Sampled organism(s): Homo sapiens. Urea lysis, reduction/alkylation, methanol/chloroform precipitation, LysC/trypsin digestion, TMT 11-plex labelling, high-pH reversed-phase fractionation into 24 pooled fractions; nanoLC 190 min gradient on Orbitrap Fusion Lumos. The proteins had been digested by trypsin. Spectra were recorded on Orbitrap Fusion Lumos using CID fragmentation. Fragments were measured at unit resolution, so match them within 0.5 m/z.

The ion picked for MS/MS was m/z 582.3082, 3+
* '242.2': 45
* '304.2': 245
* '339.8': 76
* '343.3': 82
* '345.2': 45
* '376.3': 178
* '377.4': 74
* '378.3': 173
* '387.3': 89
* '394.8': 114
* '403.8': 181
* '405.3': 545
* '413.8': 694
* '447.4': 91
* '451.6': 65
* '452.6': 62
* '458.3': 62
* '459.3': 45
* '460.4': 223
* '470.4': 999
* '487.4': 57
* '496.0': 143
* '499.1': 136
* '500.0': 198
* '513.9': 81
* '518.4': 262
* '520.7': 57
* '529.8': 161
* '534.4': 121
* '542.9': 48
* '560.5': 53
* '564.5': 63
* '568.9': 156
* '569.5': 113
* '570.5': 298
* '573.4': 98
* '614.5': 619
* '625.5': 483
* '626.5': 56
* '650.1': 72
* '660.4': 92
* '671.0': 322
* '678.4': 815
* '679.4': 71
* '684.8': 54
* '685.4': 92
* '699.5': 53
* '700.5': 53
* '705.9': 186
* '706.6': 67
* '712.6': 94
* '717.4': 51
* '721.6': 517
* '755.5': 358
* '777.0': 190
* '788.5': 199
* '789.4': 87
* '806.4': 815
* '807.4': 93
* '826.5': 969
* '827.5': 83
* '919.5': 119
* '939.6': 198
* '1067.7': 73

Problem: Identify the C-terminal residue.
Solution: Arginine [R].

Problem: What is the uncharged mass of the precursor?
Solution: The value is 1743.903 Da, the product of (m/z − 1.00728) and 3.

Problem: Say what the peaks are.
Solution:
304.2 y2
405.3 y3
518.4 y4
678.4 y5
339.8 y5++
806.4 y6
403.8 y6++
919.5 y7
460.4 y7++
496.0 y8++
560.5 y9++
343.3 b1
569.5 b3
755.5 b5
826.5 b6
413.8 b6++
939.6 b7
470.4 b7++
1067.7 b8
534.4 b8++
614.5 b9++
671.0 b10++
721.6 b11++
387.3 y3-H2O
660.4 y5-H2O
788.5 y6-H2O
394.8 y6-H2O++
712.6 b11-H2O++
777.0 b12-H2O++
679.4 y5 M+1
789.4 y6-H2O M+1
807.4 y6 M+1
827.5 b6 M+1

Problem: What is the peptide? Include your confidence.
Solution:
- (tmt)-LPEGEALQC(cam)LTER, confident

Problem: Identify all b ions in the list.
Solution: b1, b3, b5, b6, b7, b8, b9, b10 and b11.

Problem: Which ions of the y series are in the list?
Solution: y2, y3, y4, y5, y6, y7, y8 and y9.

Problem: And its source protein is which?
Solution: Lysine-specific demethylase 5A (KDM5A, P29375), residues 1240 to 1252 (shared; other genes: 2).

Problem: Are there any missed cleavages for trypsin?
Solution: None were missed.